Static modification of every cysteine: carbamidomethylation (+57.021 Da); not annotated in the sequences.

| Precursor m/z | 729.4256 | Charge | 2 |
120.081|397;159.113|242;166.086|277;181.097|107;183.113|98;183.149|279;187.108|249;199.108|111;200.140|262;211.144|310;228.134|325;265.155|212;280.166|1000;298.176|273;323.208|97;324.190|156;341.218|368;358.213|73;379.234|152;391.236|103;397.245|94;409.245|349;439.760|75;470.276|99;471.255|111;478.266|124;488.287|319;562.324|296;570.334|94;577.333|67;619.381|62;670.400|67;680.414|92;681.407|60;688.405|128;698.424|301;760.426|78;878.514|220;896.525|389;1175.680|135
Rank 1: QVLFPLPTPLSVF (confident)
Modifications: none
Formula: C73H112N14O17
Precursor mass error: +2.5 ppm
Intensity explained: 87%
Cleavages seen: 7 of 12
Protein match: Mitogen-activated protein kinase kinase kinase kinase 1 (MAP4K1, Q92918)
Position in protein: 648-660
Observed mass: 1456.837 Da
Order not fixed by the main ion series: Q1-V2, P5-L6, P7-T8, P9-S11
Identified fragments:
ion	m/z
y1	166.086
y2	265.155
y5	562.324
y7	760.426
b2	228.134
b3	341.218
b4	488.287
b6	698.424
b8	896.525
b3-18	323.208
b3-17	324.190
b4-18	470.276
b6-18	680.414
b8-18	878.514
b11-18	1175.680
a2	200.140
SV-28 internal	159.113
PT-18 internal	181.097
PL-28 internal	183.149
SV internal	187.108
PT internal	199.108
PL internal	211.144
PLS-18 internal	280.166
PLS internal	298.176
LFP internal	358.213
PLSV internal	397.245
PLPT internal	409.245
PLPTPL internal	619.381
F immonium	120.081

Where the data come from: Organism(s): Homo sapiens. Experimental condition: material: formalin-fixed paraffin-embedded tumor tissue; clinical group: diffuse large B-cell lymphoma; mixed: patient tumor and super-SILAC cell line standard; extract: tryptic peptides, strong anion exchange fractionation. Precursor fragmentation: HCD.